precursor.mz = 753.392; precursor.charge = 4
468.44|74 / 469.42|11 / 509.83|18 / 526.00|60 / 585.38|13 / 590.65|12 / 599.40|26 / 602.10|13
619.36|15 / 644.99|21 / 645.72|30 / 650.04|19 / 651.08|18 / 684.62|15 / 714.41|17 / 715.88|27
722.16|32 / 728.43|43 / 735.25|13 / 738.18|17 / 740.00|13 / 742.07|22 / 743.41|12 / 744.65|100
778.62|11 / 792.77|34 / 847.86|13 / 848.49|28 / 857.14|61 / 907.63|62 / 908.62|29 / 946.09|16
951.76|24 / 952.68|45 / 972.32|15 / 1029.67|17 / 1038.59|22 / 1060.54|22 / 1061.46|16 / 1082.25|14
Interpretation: (+229.16)-ELFQTPDHTEESTTDDK(+229.16)TTK(+229.16)
Match confidence: very high, 99%
PTMs: a TMT 6/10/11-plex tag on the N-terminus, a TMT 6/10/11-plex tag on K17 and a TMT 6/10/11-plex tag on K20; Molecular formula: C121[13C]12H211N28[15N]3O47; Monoisotopic mass: 3009.5387 Da; Explained intensity: 45%; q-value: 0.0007; Protein: Proliferation marker protein Ki-67 (MKI67, P46013); Residues: 2081-2100; Protein's organism: Homo sapiens; Observed mass: 3009.539 Da; Residues the ladder does not order: E1-F3, Q4-T5, P6-D7, E11-S12, T13-D15, K17-K20
Assigned peaks: y4^2+ at 468.44, y12^2+ at 907.63, y11^2+ at 857.14, y5^2+ at 526.00, y10^2+ at 792.77, b5 at 848.49, b16^2+ at 1038.59, b7 at 1060.54, b9^2+ at 650.04, b10^2+ at 714.41, b16-H2O^2+ at 1029.67, b7 iso1 at 1061.46, y8^2+ at 684.62, b3 at 619.36, y15^2+ at 1082.25

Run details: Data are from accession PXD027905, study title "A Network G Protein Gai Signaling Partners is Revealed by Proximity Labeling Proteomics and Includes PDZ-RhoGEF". Sample from Homo sapiens. The peptides come from proteins digested with trypsin. The instrument in this experiment was Orbitrap Fusion; ions were fragmented by CID. Expect fragment mass errors of up to 0.5 m/z.